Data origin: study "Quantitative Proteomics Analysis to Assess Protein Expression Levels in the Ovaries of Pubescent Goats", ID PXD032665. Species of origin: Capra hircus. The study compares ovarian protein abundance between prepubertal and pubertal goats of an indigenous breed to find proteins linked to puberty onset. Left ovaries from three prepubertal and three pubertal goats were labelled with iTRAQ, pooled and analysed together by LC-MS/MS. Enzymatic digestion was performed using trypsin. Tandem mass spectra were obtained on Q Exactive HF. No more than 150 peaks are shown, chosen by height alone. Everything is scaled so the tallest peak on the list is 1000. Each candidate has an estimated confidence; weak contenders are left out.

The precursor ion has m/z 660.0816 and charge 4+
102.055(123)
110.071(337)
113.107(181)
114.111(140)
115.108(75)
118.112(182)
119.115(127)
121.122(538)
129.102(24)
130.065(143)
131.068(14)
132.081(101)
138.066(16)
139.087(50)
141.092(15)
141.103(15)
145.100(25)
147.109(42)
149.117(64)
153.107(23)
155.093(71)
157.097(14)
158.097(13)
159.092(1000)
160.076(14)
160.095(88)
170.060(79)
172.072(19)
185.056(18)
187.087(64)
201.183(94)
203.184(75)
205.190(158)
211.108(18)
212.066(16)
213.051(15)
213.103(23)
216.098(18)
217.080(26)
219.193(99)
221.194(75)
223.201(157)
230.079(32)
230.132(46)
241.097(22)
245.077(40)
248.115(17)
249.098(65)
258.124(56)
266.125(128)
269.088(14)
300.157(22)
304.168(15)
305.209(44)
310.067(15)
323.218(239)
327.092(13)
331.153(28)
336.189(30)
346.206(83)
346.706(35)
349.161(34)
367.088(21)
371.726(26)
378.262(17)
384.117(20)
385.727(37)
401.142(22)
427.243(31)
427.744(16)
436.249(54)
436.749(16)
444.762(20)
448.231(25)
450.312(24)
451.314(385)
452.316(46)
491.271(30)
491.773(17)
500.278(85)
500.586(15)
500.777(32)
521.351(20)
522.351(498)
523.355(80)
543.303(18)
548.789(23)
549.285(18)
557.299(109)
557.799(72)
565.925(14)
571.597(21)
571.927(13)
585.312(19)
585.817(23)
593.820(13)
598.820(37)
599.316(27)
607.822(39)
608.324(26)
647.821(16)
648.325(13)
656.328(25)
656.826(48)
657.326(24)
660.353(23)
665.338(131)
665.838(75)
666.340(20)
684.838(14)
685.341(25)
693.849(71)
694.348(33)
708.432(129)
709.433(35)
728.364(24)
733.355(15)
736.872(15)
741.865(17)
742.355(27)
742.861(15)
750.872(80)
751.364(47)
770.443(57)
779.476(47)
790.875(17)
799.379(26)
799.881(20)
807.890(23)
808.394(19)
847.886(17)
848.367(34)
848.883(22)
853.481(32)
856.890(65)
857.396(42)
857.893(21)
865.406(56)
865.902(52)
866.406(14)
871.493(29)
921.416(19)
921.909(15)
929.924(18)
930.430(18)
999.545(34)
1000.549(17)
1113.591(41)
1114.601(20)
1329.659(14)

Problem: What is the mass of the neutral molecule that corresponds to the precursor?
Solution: 2636.297 Da [(m/z − 1.00728) × 4].

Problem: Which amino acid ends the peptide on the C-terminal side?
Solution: The residue is lysine (K).

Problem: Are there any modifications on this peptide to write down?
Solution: The answer is yes: an iTRAQ 8-plex tag on the N-terminus, deamidation on N9 and an iTRAQ 8-plex tag on K18.

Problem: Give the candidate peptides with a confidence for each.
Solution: (itraq8)-HQTVTQNTN(deam)GNNDEAWAK(itraq8)
Conf.: 0.98
Alternatives: n/a

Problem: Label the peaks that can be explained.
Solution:
immonium E	102.055
immonium H	110.071
reporter ion	113.107
reporter ion	114.111
reporter ion	115.108
reporter ion	118.112
reporter ion	119.115
reporter ion	121.122
immonium W	159.092
immonium W 13C	160.095
int(GN)	172.072
int(NT)	216.098
int(TN(deam))	217.080
int(DE)	245.077
int(AW)	258.124
b(3)^2	336.189
y(3)-17^2	346.206
y(3)-17^2 13C	346.706
b(4)^2	385.727
int(N(deam)GNN)	401.142
b(5)-18^2	427.243
b(5)-18^2 13C	427.744
b(5)^2	436.249
b(5)^2 13C	436.749
y(1)	451.314
y(1) 13C	452.316
b(6)-18^2	491.271
b(6)-18^2 13C	491.773
b(6)^2	500.278
b(6)^2 13C	500.777
y(2)	522.351
y(2) 13C	523.355
b(7)-17^2	548.789
b(7)^2	557.299
b(7)^2 13C	557.799
b(8)-18^2	598.820
b(8)-18^2 13C	599.316
b(8)^2	607.822
b(8)^2 13C	608.324
b(9)-18^2	656.328
b(9)-17^2	656.826
b(9)-17^2 13C	657.326
b(9)^2	665.338
b(9)^2 13C	665.838
b(9)^2 13C2	666.340
b(10)-18^2	684.838
b(10)-17^2	685.341
b(10)^2	693.849
b(10)^2 13C	694.348
y(3)	708.432
y(3) 13C	709.433
b(11)-18^2	741.865
b(11)-17^2	742.355
b(11)-17^2 13C	742.861
b(11)^2	750.872
b(4)	770.443
y(4)	779.476
b(12)-17^2	799.379
b(12)-17^2 13C	799.881
b(12)^2	807.890
b(12)^2 13C	808.394
b(5)-18	853.481
b(13)-17^2	856.890
b(13)-17^2 13C	857.396
b(13)-17^2 13C2	857.893
b(13)^2	865.406
b(13)^2 13C	865.902
b(13)^2 13C2	866.406
b(5)	871.493
b(14)-17^2	921.416
b(14)^2	929.924
b(14)^2 13C	930.430
b(6)	999.545
b(6) 13C	1000.549
b(7)	1113.591
b(7) 13C	1114.601
b(9)	1329.659

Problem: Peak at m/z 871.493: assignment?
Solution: The annotation at m/z 871.493 is b(5), which stands for the first 5 residues (HQTVT), charge 1+.

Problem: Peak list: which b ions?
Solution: b3, b4, b5, b6, b7, b8, b9, b10, b11, b12, b13 and b14.

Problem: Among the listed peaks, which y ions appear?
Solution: y1, y2, y3 and y4.

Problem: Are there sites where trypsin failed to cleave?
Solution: There are none.